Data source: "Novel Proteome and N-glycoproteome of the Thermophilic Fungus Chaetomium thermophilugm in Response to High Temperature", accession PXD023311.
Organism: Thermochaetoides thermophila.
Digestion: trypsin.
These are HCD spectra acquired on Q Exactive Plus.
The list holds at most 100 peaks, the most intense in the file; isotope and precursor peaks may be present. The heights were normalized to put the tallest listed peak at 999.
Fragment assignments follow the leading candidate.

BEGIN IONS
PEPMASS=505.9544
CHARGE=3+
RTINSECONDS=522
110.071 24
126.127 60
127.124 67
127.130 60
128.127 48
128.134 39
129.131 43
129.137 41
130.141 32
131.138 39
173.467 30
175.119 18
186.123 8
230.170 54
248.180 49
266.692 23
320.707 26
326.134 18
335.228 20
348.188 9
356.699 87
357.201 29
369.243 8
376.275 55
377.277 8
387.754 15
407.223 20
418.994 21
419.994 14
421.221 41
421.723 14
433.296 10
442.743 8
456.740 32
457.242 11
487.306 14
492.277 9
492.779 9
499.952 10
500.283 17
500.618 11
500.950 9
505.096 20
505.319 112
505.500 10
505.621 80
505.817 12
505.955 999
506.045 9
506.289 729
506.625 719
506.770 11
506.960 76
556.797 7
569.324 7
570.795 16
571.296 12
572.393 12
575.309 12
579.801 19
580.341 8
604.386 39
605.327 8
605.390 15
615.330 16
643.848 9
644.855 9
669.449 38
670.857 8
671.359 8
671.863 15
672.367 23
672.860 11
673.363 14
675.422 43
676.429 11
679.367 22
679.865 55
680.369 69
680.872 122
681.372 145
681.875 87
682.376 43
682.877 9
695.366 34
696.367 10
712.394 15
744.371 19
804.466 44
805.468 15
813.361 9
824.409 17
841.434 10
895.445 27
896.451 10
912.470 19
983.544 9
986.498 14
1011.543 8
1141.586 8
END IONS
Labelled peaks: 376.275 = y1 | 604.386 = y3 | 675.422 = y4 | 804.466 = y5 | 712.394 = b4 | 356.699 = b4^2+ | 841.434 = b5 | 421.221 = b5^2+ | 912.470 = b6 | 456.740 = b6^2+ | 1011.543 = b7 | 570.795 = b8^2+ | 487.306 = y2-H2O | 556.797 = y8-H2O^2+ | 580.341 = b3-NH3 | 695.366 = b4-NH3 | 348.188 = b4-NH3^2+ | 824.409 = b5-NH3 | 895.445 = b6-NH3 | 983.544 = a7 | 499.952 = prec-H2O^3+ | 500.283 = prec-NH3^3+ | 505.955 = prec^3+ | 230.170 = tag ion | 126.127 = tag reporter | 127.124 = tag reporter | 127.130 = tag reporter | 128.127 = tag reporter | 128.134 = tag reporter | 129.131 = tag reporter | 129.137 = tag reporter | 130.141 = tag reporter | 131.138 = tag reporter | 357.201 = b4^2+ isotope | 377.277 = y1 isotope | 421.723 = b5^2+ isotope | 457.242 = b6^2+ isotope | 500.618 = prec-NH3^3+ isotope | 500.950 = prec-NH3^3+ 2nd isotope | 506.289 = prec^3+ isotope | 506.625 = prec^3+ 2nd isotope | 506.960 = prec^3+ 3rd isotope | 571.296 = b8^2+ isotope | 605.390 = y3 isotope | 676.429 = y4 isotope | 696.367 = b4-NH3 isotope | 805.468 = y5 isotope | 896.451 = b6-NH3 isotope
Plausible peptides:
- (tmt)-RPNDEAVEK(tmt)	99%
Mods: a TMT 6/10/11-plex tag on the N-terminus and a TMT 6/10/11-plex tag on K9
Share of listed intensity explained: 73%
Backbone bonds with an ion: 5 of 8
Protein: MMS19 nucleotide excision repair protein (CTHT_0009200, G0S092)
Residues: 840-848
Organism: Chaetomium thermophilum
Measured neutral mass: 1514.841 Da